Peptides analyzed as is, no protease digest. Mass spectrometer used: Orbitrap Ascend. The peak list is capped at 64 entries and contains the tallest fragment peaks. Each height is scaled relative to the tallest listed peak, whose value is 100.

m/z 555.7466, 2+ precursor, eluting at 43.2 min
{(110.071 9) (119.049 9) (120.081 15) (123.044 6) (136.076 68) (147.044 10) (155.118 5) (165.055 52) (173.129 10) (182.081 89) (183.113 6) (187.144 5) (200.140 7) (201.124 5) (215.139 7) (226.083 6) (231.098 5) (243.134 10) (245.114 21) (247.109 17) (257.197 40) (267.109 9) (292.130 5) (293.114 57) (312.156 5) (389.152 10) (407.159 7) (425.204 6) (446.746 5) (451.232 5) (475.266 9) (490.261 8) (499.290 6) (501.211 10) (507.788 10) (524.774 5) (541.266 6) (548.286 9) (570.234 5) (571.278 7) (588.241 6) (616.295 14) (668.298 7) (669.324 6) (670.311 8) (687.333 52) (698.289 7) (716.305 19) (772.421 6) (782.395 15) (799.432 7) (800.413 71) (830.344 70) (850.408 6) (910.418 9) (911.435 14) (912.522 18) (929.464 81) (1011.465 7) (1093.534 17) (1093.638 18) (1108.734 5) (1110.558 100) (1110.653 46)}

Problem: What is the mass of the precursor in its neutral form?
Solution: Mass (neutral) 1109.479 Da, computed as (m/z − 1.00728) × 2.

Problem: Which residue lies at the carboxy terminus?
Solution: Tyrosine (Y).

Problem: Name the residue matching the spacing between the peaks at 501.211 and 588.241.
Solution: The interval measures 87.030 and matches serine (S), residue mass 87.032.

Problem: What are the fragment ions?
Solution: Imm-H = 110.071, Imm-F = 120.081, Imm-Y = 136.076, y1 = 182.081, b2 = 267.109, b7-17^2 = 407.159, b4 = 501.211, b5-18 = 570.234, b5 = 588.241, b6-18 = 698.289, b6 = 716.305, b7 = 830.344

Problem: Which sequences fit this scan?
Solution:
* HEFSSQNVY 99%